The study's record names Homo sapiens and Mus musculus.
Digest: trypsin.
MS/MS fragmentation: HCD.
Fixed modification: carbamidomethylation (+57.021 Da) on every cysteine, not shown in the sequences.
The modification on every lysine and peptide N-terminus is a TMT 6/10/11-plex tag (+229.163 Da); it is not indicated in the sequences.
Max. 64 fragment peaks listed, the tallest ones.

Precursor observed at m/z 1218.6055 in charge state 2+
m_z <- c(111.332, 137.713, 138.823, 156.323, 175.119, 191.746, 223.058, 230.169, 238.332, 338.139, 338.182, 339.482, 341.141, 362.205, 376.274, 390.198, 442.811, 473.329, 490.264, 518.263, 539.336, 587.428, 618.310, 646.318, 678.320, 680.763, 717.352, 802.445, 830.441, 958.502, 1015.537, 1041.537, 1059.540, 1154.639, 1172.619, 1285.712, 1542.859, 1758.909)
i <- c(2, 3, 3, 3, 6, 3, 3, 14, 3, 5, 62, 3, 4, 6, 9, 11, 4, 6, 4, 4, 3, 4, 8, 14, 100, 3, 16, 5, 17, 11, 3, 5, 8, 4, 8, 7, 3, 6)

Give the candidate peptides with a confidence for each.
CQQALQTLIQETDPGADYR
Estimated probability: 0.99

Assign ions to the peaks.
175.119	y1
230.169	cleaved tag
338.182	y2
362.205	a1
390.198	b1
490.264	a2
518.263	b2
646.318	b3
678.320	y6
717.352	b4
802.445	a5
830.441	b5
958.502	b6
1041.537	b7-H2O
1059.540	b7
1154.639	b8-H2O
1172.619	b8
1285.712	b9
1758.909	b13

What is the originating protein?
Golgi apparatus protein 1 (GLG1, Q92896, Homo sapiens), residues 480 to 498 (not unique: other genes encoding it, 1).